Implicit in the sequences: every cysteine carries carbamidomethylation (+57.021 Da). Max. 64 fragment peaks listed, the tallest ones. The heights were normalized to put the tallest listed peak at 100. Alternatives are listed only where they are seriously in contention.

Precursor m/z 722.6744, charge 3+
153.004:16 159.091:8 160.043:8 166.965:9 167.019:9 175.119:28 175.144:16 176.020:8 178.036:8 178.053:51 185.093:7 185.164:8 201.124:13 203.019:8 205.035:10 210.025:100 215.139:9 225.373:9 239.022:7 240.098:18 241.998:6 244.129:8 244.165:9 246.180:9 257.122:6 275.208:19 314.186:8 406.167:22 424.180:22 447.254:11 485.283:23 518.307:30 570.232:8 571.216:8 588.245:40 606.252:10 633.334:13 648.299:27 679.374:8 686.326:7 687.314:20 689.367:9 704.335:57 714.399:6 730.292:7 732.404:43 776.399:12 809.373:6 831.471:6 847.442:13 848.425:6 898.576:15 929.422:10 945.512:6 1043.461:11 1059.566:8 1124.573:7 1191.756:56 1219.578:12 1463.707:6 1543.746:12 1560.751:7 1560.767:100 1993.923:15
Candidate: QQTTM[Oxidation]PPFCNNVVDGWKK (secure)
Precursor mass error: -0.9 ppm; Cleavages seen: 11 of 17; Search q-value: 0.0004; Protein: Mitochondrial phosphate carrier protein 2 (PIC2, P40035); Position in protein: 137-154; Observed mass: 2165.001 Da
Peak labels:
mz,ion
159.091,imm(W)
240.098,b2-NH3
257.122,b2
275.208,y2
518.307,y4
588.245,b5-H2O
606.252,b5
633.334,y5
714.399,y6-H2O
730.292,internal PPFCNN
732.404,y6
831.471,y7
929.422,b8-H2O
945.512,y8
1043.461,b9-CH4SO
1059.566,y9
1219.578,y10
1463.707,y12
1543.746,y13-NH3
1560.767,y13

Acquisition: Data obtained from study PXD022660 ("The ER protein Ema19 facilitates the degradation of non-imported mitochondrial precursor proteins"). Species in the dataset: Chlamydomonas reinhardtii and Saccharomyces cerevisiae. The sample: material: cell lysate; medium: full medium with 2% glucose; extract: GFP-Trap co-immunoprecipitation, on-bead tryptic digest. Cleaved with trypsin. The experiment used Q Exactive HF as its mass spectrometer. Processing: isotope clusters collapsed and converted to charge 1; other peaks left as measured.